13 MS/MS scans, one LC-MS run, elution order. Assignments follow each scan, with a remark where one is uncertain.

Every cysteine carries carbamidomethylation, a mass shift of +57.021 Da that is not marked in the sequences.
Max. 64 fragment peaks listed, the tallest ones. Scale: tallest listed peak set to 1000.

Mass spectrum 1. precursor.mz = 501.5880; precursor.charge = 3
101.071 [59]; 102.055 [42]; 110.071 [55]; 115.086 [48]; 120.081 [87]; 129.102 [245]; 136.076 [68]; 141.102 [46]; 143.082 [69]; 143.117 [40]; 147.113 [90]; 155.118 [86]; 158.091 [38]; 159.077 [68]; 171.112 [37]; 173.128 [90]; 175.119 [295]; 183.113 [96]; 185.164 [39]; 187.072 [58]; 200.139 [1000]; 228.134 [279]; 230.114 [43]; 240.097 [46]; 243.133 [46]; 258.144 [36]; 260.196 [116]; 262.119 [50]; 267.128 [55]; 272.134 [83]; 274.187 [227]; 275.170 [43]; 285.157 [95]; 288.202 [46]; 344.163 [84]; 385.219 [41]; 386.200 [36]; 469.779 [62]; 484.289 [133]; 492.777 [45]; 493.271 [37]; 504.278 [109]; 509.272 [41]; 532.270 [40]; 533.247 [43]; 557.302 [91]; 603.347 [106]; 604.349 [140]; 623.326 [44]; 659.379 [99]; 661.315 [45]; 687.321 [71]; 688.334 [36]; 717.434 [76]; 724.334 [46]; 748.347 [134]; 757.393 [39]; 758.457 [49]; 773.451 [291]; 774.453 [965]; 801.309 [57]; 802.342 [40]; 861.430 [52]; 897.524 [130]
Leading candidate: QSLMIKDPGPGGM[Oxidation]R
ID confidence: 0.90
Bonds covered: 4 of 13; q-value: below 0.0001; Neutral mass: 1501.742 Da
Ion assignments: [(175.119, "y1"), (533.247, "y5"), (267.128, "y5++"), (687.321, "y7"), (344.163, "y7++"), (802.342, "y8"), (158.091, "y1-NH3"), (623.326, "y7-CH4SO"), (101.071, "a1")]

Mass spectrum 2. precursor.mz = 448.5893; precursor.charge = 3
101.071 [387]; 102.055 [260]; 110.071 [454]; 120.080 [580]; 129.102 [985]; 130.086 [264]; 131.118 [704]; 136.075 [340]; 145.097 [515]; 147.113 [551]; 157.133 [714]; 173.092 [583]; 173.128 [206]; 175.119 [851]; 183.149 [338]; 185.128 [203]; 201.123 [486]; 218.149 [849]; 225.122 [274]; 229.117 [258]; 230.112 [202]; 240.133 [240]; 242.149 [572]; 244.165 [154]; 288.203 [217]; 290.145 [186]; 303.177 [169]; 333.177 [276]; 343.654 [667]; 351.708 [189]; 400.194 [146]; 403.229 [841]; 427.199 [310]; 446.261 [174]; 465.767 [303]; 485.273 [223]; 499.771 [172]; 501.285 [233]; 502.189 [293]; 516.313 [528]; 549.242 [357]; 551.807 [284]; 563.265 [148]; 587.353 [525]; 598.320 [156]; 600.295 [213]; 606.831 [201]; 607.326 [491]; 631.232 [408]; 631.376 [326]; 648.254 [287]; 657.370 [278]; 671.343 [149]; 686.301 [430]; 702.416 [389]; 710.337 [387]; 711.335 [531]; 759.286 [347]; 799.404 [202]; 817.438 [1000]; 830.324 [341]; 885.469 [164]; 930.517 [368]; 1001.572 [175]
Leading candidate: IQTAIDAGKLDAK
ID confidence: 0.99
Bonds covered: 10 of 12; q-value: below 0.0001; Neutral mass: 1342.746 Da
Ion assignments: [(147.113, "y1"), (218.149, "y2"), (333.177, "y3"), (446.261, "y4"), (631.376, "y6"), (702.416, "y7"), (351.708, "y7++"), (817.438, "y8"), (930.517, "y9"), (465.767, "y9++"), (1001.572, "y10"), (501.285, "y10++"), (551.807, "y11++"), (242.149, "b2"), (129.102, "y1-H2O"), (130.086, "y1-NH3"), (201.123, "y2-NH3"), (606.831, "y12-H2O++"), (607.326, "y12-NH3++"), (225.122, "b2-NH3"), (101.071, "imm. Q")]
Apparently also in the isolation window: DRDDEQAILDR, 3+, precursor 449.22. Ions: y1 175.119, y2 290.145, y3 403.229, b4 502.189, y4 516.313, y5 587.353, b5 631.232, b6 759.286, b7 830.324

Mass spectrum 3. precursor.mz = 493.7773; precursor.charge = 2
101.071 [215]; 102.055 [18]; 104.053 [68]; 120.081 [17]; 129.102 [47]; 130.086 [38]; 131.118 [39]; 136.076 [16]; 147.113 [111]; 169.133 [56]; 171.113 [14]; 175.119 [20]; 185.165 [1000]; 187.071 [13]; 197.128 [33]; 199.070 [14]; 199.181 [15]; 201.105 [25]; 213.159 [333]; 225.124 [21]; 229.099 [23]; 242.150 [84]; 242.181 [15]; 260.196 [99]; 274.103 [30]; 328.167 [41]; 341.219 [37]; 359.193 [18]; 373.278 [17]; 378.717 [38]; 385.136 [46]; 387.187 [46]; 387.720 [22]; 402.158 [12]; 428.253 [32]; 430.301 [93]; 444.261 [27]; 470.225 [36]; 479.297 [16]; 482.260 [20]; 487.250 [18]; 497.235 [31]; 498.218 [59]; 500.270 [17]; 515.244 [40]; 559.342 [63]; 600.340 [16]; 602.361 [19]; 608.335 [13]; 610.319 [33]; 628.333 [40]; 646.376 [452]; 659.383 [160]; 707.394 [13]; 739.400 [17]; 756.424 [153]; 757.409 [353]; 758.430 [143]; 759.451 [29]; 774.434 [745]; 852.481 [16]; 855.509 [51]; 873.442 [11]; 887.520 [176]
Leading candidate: DIVGDGGIIK
ID confidence: 0.90
Bonds covered: 7 of 9; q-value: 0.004; Source protein: peptidylprolyl isomerase (CHLRE_09g398067v5, A0A2K3DES1); Organism: Chlamydomonas reinhardtii; Neutral mass: 985.540 Da
Ion assignments: [(147.113, "y1"), (260.196, "y2"), (373.278, "y3"), (430.301, "y4"), (602.361, "y6"), (659.383, "y7"), (758.430, "y8"), (129.102, "y1-H2O"), (130.086, "y1-NH3")]

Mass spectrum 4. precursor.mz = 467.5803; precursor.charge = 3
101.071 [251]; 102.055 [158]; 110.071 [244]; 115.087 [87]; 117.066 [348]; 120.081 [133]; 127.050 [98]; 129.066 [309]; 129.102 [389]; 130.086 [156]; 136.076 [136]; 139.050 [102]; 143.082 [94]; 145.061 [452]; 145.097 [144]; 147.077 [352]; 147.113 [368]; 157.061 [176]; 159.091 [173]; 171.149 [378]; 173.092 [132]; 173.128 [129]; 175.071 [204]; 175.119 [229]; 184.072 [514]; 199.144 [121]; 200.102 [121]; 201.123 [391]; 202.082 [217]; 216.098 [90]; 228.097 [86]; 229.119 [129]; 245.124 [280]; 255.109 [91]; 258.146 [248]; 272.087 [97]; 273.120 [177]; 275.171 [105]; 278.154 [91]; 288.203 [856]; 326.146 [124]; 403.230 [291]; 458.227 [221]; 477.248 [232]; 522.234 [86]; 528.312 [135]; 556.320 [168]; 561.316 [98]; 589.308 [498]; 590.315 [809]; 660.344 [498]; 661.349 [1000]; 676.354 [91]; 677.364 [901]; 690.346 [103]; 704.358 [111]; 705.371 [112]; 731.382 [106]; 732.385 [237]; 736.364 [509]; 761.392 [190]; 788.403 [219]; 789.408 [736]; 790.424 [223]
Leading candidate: SSDPTHQFLIQK
ID confidence: 0.90
Bonds covered: 4 of 11; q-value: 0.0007; Neutral mass: 1399.719 Da
Ion assignments: [(147.113, "y1"), (275.171, "y2"), (556.320, "y9++"), (175.071, "b2"), (129.102, "y1-H2O"), (130.086, "y1-NH3"), (258.146, "y2-NH3"), (157.061, "b2-H2O"), (272.087, "b3-H2O"), (147.077, "a2"), (101.071, "imm. Q"), (110.071, "imm. H"), (120.081, "imm. F")]
Apparently also in the isolation window: GSGAAWDLR, 2+, precursor 466.73. Ions: b2 145.061, y1 175.119, b3 202.082, b4 273.120, y2 288.203, y3 403.230, y4 589.308, y5 660.344, y6 731.382, y7 788.403

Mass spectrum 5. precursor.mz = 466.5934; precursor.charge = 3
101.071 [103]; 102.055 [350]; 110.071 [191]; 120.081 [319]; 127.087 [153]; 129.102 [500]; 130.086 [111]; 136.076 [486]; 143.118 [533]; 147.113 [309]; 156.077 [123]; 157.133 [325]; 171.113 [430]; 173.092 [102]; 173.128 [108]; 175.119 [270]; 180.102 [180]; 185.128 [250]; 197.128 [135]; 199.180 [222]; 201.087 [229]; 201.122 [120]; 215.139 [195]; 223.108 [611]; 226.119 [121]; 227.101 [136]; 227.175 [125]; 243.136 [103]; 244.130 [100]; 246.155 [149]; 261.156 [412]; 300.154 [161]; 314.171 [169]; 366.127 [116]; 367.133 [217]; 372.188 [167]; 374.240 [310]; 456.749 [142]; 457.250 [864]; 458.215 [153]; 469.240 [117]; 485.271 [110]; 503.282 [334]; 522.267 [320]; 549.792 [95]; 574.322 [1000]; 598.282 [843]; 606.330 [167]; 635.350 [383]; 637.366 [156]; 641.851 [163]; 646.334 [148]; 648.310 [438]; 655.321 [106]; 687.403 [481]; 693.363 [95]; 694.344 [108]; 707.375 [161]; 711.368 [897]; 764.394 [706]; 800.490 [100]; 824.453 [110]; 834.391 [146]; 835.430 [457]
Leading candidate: KNEPELLAEINK
ID confidence: 0.99
Bonds covered: 9 of 11; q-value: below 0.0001; Neutral mass: 1396.758 Da
Ion assignments: [(147.113, "y1"), (261.156, "y2"), (374.240, "y3"), (503.282, "y4"), (574.322, "y5"), (687.403, "y6"), (800.490, "y7"), (372.188, "b3"), (469.240, "b4"), (598.282, "b5"), (711.368, "b6"), (824.453, "b7"), (129.102, "y1-H2O"), (130.086, "y1-NH3"), (244.130, "y2-NH3"), (485.271, "y4-H2O"), (226.119, "b2-NH3"), (693.363, "b6-H2O"), (694.344, "b6-NH3"), (314.171, "int(LAE)"), (102.055, "imm. E")]

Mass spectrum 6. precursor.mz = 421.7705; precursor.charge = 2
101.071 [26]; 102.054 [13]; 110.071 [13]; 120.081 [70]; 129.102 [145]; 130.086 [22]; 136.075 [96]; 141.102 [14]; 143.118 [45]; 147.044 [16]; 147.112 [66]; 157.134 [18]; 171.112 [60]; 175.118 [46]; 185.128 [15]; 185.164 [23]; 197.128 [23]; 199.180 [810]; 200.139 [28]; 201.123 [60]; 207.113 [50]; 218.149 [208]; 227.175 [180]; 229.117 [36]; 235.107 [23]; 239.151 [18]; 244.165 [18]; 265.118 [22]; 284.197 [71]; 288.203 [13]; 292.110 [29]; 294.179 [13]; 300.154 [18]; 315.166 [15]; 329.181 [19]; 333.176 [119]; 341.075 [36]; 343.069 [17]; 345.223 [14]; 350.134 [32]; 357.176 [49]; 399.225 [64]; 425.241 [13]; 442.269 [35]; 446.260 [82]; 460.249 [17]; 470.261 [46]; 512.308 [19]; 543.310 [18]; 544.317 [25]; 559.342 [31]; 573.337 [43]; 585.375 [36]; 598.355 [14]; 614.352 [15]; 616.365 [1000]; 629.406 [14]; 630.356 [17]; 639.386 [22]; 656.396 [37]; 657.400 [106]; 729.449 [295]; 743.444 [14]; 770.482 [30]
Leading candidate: IIGLLDAK
ID confidence: 0.99
Bonds covered: 7 of 7; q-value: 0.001; Neutral mass: 841.526 Da
Ion assignments: [(147.112, "y1"), (218.149, "y2"), (333.176, "y3"), (446.260, "y4"), (559.342, "y5"), (616.365, "y6"), (729.449, "y7"), (227.175, "b2"), (284.197, "b3"), (129.102, "y1-H2O"), (130.086, "y1-NH3"), (200.139, "y2-H2O"), (201.123, "y2-NH3"), (315.166, "y3-H2O"), (598.355, "y6-H2O"), (199.180, "a2"), (143.118, "int(IG-CO)"), (171.112, "int(IG)"), (229.117, "int(LD)"), (300.154, "int(LDA)"), (399.225, "int(GLLD)")]

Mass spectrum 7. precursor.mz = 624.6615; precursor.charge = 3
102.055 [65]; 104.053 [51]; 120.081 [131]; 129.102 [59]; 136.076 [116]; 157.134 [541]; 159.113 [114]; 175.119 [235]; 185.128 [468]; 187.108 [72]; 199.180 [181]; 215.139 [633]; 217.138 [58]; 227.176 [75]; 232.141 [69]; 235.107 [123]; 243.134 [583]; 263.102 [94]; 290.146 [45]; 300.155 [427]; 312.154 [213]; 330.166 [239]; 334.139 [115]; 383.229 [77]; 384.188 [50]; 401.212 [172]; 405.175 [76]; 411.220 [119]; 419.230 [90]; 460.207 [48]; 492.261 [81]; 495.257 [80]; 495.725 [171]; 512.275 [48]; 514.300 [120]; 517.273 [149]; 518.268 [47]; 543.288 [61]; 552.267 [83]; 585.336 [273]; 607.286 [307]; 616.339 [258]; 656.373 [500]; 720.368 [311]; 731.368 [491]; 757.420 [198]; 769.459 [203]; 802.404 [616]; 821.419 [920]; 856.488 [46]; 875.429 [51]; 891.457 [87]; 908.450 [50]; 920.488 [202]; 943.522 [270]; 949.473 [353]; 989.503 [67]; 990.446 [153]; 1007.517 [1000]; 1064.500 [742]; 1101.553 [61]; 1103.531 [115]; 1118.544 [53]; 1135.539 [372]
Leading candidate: DPHHPYTAALLAALPER
ID confidence: 0.99
Bonds covered: 8 of 16; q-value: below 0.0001; Neutral mass: 1870.963 Da
Ion assignments: [(175.119, "y1"), (401.212, "y3"), (514.300, "y4"), (585.336, "y5"), (656.373, "y6"), (769.459, "y7"), (460.207, "b8++"), (990.446, "b9"), (495.725, "b9++"), (1103.531, "b10"), (552.267, "b10++"), (384.188, "y3-NH3"), (102.055, "imm. E"), (136.076, "imm. Y")]
Apparently also in the isolation window: IADFADVNLDR, 2+, precursor 624.81. Ions: b2 185.128, y2 290.146, b3 300.155, y4 517.273, y5 616.339, y6 731.368, y7 802.404, y8 949.473, y9 1064.500, y10 1135.539

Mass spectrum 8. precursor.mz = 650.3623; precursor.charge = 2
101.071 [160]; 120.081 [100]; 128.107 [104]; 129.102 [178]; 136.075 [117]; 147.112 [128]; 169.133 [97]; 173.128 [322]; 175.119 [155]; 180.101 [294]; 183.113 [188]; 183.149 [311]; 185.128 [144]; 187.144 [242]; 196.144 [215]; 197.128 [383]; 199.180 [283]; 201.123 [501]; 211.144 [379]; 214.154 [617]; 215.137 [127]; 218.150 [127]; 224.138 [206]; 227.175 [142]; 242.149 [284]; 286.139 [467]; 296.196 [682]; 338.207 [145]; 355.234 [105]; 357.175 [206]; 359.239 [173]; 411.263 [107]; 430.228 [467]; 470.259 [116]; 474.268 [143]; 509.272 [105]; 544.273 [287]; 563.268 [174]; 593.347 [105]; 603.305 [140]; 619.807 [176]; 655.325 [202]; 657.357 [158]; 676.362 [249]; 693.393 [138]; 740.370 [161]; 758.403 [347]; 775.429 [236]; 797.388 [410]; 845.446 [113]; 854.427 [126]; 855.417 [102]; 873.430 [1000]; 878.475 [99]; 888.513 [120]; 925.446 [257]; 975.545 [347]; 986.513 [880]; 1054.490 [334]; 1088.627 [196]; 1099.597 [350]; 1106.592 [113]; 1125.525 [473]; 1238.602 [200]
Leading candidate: VTILDTINPDAK
ID confidence: 0.99
Bonds covered: 9 of 11; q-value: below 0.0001; Neutral mass: 1298.710 Da
Ion assignments: [(147.112, "y1"), (218.150, "y2"), (430.228, "y4"), (544.273, "y5"), (657.357, "y6"), (758.403, "y7"), (873.430, "y8"), (986.513, "y9"), (1099.597, "y10"), (201.123, "b2"), (129.102, "y1-H2O"), (855.417, "y8-H2O"), (183.113, "b2-H2O"), (296.196, "b3-H2O"), (173.128, "a2")]
Apparently also in the isolation window: QLLGDLALAEQGHEDIAR, 3+, precursor 650.34. Ions: y1 175.119, b2 242.149, b3 355.234, y3 359.239, y4 474.268, y5 603.305, y6 740.370, y7 797.388, y8 925.446, y9 1054.490, y10 1125.525, y11 1238.602

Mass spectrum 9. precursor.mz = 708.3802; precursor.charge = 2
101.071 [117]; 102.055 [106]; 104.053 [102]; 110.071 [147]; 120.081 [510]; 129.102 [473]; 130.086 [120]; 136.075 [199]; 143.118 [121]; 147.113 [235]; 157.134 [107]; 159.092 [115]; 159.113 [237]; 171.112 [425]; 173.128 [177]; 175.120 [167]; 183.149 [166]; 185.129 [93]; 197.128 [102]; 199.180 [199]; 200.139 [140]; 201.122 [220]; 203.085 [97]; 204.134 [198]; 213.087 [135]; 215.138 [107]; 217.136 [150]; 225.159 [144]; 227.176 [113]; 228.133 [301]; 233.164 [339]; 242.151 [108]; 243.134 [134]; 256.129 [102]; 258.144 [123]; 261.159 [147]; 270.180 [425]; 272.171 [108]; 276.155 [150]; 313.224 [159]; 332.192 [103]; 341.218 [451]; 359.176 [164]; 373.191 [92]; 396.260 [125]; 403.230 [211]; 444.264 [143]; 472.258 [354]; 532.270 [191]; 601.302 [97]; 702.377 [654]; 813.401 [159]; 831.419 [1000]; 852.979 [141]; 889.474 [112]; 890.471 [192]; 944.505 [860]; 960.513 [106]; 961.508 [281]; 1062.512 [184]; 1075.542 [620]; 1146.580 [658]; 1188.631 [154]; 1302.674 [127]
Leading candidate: IGVAMIEGLEAQGK
ID confidence: 0.99
Bonds covered: 12 of 13; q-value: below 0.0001; Neutral mass: 1414.746 Da
Ion assignments: [(147.113, "y1"), (204.134, "y2"), (332.192, "y3"), (403.230, "y4"), (532.270, "y5"), (702.377, "y7"), (831.419, "y8"), (944.505, "y9"), (1075.542, "y10"), (1146.580, "y11"), (1302.674, "y13"), (171.112, "b2"), (270.180, "b3"), (341.218, "b4"), (472.258, "b5"), (129.102, "y1-H2O"), (130.086, "y1-NH3"), (813.401, "y8-H2O"), (143.118, "a2"), (313.224, "a4"), (444.264, "a5"), (203.085, "int(AM)"), (215.138, "int(IE-CO)"), (228.133, "int(GVA)"), (243.134, "int(IE)"), (359.176, "int(GVAM)"), (101.071, "imm. Q"), (102.055, "imm. E"), (104.053, "imm. M")]

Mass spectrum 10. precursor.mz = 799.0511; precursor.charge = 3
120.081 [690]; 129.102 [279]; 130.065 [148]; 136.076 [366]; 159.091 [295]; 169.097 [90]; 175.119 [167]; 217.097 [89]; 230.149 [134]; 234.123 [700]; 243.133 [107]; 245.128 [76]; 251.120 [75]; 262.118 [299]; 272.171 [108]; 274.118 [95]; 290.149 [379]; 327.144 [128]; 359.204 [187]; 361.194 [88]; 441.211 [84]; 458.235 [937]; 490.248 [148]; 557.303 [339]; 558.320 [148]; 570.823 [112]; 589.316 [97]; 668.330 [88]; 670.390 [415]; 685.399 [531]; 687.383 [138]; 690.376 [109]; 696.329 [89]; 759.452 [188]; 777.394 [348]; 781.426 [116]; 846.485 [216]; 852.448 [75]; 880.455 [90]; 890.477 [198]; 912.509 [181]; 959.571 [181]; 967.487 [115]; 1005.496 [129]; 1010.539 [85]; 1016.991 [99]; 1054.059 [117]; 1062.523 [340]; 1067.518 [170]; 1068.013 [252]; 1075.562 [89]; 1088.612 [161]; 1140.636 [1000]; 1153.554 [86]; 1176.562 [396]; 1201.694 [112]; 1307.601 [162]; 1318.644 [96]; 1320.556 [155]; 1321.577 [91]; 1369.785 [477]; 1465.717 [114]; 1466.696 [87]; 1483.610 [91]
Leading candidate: NFTTGNSHAFGGEYLELVPGER
ID confidence: 0.90
Bonds covered: 10 of 21; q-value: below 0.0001; Neutral mass: 2394.131 Da
Ion assignments: [(175.119, "y1"), (458.235, "y4"), (557.303, "y5"), (670.390, "y6"), (912.509, "y8"), (1075.562, "y9"), (1318.644, "y12"), (1465.717, "y13"), (1016.991, "y19++"), (1067.518, "y20++"), (262.118, "b2"), (1320.556, "b13"), (1483.610, "b14"), (441.211, "y4-NH3"), (781.426, "y7-H2O"), (234.123, "a2"), (120.081, "imm. F"), (136.076, "imm. Y"), (1068.013, "y20++ isotope")]
Apparently also in the isolation window: AAFMNGDLSTVMSPR, 2+, precursor 798.87. Ions: y2 272.171, b3 290.149, y3 359.204, y5 589.316, y7 777.394, y8 890.477, y9 1005.496, y10 1062.523, y11 1176.562, y12 1307.601

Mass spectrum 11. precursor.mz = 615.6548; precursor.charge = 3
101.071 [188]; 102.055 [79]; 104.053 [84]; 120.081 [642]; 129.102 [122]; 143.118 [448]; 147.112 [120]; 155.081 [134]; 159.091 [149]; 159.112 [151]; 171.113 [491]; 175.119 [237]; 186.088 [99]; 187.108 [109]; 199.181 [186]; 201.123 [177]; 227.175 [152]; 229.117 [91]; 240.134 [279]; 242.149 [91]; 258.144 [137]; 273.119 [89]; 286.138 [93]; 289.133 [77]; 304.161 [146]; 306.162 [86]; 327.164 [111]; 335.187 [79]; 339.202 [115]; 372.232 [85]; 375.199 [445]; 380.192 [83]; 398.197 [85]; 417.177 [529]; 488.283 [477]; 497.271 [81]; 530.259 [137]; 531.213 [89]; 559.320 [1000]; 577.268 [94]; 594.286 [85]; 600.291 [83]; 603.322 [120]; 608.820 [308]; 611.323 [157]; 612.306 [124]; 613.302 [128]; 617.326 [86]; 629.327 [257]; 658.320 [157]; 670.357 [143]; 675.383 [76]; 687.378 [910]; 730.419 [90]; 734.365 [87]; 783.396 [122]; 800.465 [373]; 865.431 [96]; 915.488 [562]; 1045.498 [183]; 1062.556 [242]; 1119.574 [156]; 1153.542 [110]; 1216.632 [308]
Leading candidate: VASVSANPGFDLQALAER
ID confidence: 0.99
Bonds covered: 13 of 17; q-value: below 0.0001; Neutral mass: 1843.943 Da
Ion assignments: [(175.119, "y1"), (304.161, "y2"), (375.199, "y3"), (488.283, "y4"), (559.320, "y5"), (687.378, "y6"), (800.465, "y7"), (915.488, "y8"), (1062.556, "y9"), (1119.574, "y10"), (1216.632, "y11"), (608.820, "y11++"), (171.113, "b2"), (258.144, "b3"), (629.327, "b7"), (783.396, "b9"), (1045.498, "b11"), (670.357, "y6-NH3"), (335.187, "y6-H2O++"), (240.134, "b3-H2O"), (339.202, "b4-H2O"), (497.271, "b6-H2O"), (612.306, "b7-NH3"), (143.118, "a2"), (155.081, "int(PG)"), (159.112, "int(SV-CO)"), (186.088, "int(AN)"), (187.108, "int(SV)"), (201.123, "int(DL-CO)"), (229.117, "int(DL)"), (242.149, "int(LQ)"), (273.119, "int(SAN)"), (417.177, "int(PGFD)"), (530.259, "int(PGFDL)"), (658.320, "int(PGFDLQ)"), (101.071, "imm. Q"), (102.055, "imm. E"), (120.081, "imm. F")]

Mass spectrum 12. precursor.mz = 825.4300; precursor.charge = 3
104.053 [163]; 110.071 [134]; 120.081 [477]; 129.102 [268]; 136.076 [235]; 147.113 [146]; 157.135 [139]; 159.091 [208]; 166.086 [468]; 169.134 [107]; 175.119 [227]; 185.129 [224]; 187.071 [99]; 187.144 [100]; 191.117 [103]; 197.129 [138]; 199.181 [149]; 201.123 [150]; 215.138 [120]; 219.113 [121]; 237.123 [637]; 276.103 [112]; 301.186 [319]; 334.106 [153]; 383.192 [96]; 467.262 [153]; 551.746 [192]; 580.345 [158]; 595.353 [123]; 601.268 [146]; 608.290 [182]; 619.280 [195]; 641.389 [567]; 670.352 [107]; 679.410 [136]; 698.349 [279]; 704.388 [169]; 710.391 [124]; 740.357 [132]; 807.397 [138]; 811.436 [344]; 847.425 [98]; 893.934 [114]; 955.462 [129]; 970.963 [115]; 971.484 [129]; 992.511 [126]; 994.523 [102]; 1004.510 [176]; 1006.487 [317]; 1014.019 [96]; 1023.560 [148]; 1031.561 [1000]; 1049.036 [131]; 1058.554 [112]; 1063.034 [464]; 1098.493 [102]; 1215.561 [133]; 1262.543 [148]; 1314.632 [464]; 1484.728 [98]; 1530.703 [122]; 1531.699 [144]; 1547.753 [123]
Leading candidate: FAITHAPGCM[Oxidation]LVTDKPNAALIAF
ID confidence: 0.90
Bonds covered: 10 of 22; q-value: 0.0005; Neutral mass: 2473.268 Da
Ion assignments: [(166.086, "y1"), (237.123, "y2"), (219.113, "b2"), (551.746, "b10++"), (1215.561, "b11"), (608.290, "b11++"), (1314.632, "b12"), (1530.703, "b14"), (970.963, "b18++"), (1006.487, "b19++"), (1063.034, "b20++"), (191.117, "a2"), (467.262, "int(PNAAL)"), (580.345, "int(PNAALI)"), (104.053, "imm. M"), (110.071, "imm. H"), (120.081, "imm. F"), (1531.699, "b14 isotope")]

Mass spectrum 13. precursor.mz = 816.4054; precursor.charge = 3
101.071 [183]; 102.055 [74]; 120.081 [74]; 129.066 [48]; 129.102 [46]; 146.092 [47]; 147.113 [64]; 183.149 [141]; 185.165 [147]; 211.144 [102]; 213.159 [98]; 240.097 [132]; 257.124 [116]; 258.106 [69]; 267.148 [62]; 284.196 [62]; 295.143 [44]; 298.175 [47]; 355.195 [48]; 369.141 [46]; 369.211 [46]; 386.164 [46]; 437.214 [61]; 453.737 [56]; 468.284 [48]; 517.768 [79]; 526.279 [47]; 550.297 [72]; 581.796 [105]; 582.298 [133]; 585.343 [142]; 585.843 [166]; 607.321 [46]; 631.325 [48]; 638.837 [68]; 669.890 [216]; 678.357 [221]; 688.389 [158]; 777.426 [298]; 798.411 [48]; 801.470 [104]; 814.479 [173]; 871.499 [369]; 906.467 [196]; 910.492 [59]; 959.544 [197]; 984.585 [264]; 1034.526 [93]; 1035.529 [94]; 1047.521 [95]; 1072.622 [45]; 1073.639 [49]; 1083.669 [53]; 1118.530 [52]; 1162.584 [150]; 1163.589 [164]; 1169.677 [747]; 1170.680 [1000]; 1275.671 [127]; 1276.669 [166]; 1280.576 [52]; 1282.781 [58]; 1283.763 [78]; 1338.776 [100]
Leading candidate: LVALDNEDLAIMSAHMQDSVFK
ID confidence: 0.60
Runners-up: anything else, probability 0.40
Neutral mass: 2446.194 Da
Ion assignments: [(147.113, "y1"), (1280.576, "y11"), (213.159, "b2"), (284.196, "b3"), (129.102, "y1-H2O"), (185.165, "a2"), (101.071, "imm. Q"), (102.055, "imm. E"), (120.081, "imm. F")]
Apparently also in the isolation window: VAHELGAVEQQLPLSAIGEEILK, 3+, precursor 815.45. Ions: b4 437.214, b5 550.297, b6 607.321, b7 678.357, y6 688.389, b8 777.426, y7 801.470, b9 906.467, y9 959.544, b10 1034.526, y10 1072.622, b11 1162.584, y11 1169.677, b12 1275.671

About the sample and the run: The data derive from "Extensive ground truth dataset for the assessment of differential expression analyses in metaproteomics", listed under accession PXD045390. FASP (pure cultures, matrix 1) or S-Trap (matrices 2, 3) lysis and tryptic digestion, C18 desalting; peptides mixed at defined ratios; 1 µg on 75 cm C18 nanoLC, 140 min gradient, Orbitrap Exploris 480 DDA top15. Digested with trypsin. These are HCD spectra acquired on Orbitrap Exploris 480.